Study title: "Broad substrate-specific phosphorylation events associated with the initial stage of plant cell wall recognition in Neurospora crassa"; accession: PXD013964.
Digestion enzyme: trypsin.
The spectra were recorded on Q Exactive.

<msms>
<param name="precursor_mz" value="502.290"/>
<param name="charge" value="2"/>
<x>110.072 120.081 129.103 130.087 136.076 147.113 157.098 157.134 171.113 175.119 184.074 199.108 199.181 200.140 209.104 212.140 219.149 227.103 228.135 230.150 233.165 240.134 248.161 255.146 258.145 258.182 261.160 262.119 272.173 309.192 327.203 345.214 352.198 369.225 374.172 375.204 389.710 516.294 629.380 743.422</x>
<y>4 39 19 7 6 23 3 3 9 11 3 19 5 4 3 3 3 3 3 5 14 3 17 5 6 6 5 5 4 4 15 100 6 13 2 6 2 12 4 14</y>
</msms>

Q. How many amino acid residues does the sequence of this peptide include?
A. Residues: 8.

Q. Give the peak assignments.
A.
- 120.081: imm(F)
- 175.119: y1+
- 233.165: a2+
- 255.146: y2-NH3+
- 261.160: b2+
- 272.173: y2+
- 352.198: y3-NH3+
- 369.225: y3+
- 375.204: b3+
- 516.294: y4+
- 629.380: y5+
- 743.422: y6+

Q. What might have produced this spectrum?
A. LFNLFPPR, probability 0.99

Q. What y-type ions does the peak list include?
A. y1, y2, y3, y4, y5 and y6.

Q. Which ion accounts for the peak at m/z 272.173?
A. That peak, m/z 272.173, is y2+: the last 2 residues (PR), charge 1+.

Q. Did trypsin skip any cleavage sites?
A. None present.

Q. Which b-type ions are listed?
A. b2 and b3.